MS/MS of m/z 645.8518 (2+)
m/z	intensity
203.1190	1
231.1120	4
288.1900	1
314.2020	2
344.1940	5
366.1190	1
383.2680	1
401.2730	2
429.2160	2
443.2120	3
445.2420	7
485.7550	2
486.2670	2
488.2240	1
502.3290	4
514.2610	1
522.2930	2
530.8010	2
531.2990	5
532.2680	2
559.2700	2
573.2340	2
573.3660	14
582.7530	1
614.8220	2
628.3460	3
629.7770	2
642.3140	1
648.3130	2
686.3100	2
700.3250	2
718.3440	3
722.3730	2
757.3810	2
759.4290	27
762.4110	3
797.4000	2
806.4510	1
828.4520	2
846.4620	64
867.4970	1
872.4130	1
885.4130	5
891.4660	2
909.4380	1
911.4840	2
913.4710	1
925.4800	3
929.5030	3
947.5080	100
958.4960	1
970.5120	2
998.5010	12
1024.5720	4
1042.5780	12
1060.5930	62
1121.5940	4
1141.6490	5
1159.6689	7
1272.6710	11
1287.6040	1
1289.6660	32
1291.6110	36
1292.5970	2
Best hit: MVLTSDAATILR [0.99]
Modified residues: none
Chemical formula: C55H99N15O18S
Theoretical neutral mass: 1289.7013 Da
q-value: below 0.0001
Source protein: T-complex protein 1 subunit theta (PDIGIT_LOCUS7537, A0A9W4XVG0)
Position in protein: 62-73
Protein's organism: Periconia digitata
Neutral mass: 1289.689 Da
Order not shown by the fragments: D6-A7, T9-R12
Fragment assignments: a2 (203.1190); b2 (231.1120); int. VLT (314.2020); b3 (344.1940); b4 (445.2420); y4 (502.3290); b5-H2O (514.2610); y10-NH3++ (522.2930); y10++ (530.8010); b5 (532.2680); y5 (573.3660); b7-H2O (700.3250); b7 (718.3440); y7 (759.4290); y8-H2O (828.4520); y8 (846.4620); b9-H2O (872.4130); y9-H2O (929.5030); y9 (947.5080); y10-H2O (1042.5780); y10 (1060.5930); y11-H2O (1141.6490); y11 (1159.6689)

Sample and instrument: Origin (species): Periconia digitata. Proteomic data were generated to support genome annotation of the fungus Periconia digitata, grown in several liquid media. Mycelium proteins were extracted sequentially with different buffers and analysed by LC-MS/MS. Sample conditions: strain: Y3 (CNCM I-4278); material: mycelium. Proteins were subjected to digestion with trypsin. Mass spectrometer: timsTOF Pro.